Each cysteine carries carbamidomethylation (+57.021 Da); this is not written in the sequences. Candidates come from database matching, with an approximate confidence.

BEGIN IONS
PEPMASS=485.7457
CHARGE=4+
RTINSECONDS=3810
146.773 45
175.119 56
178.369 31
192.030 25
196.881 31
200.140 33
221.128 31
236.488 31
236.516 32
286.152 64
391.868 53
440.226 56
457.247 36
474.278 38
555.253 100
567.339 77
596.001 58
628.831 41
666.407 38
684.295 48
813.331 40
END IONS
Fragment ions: 175.119: y1+ +R, 567.339: y5+, 666.407: y6+ +V, 286.152: b2+ +RE, 440.226: b4+ +PG, 555.253: b5+ +D, 684.295: b6+ +E, 813.331: b7+ +E, 474.278: y9-NH3++
Peptide call: REPGDEEYNLAVHAALR
How sure: almost certain
Alternative assignments: none in contention
Theoretical neutral mass: 1938.9548 Da
Neutral mass: 1938.954 Da
Stretches of unproven order: R1-E2, P3-G4, Y8-A11, H13-L16

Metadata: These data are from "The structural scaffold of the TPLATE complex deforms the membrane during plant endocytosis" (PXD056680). The sample analysed here came from Arabidopsis thaliana. The study determines the structure and flexibility of the plant TPLATE endocytic complex by integrative structural approaches including crosslinking mass spectrometry. Cleaved with trypsin.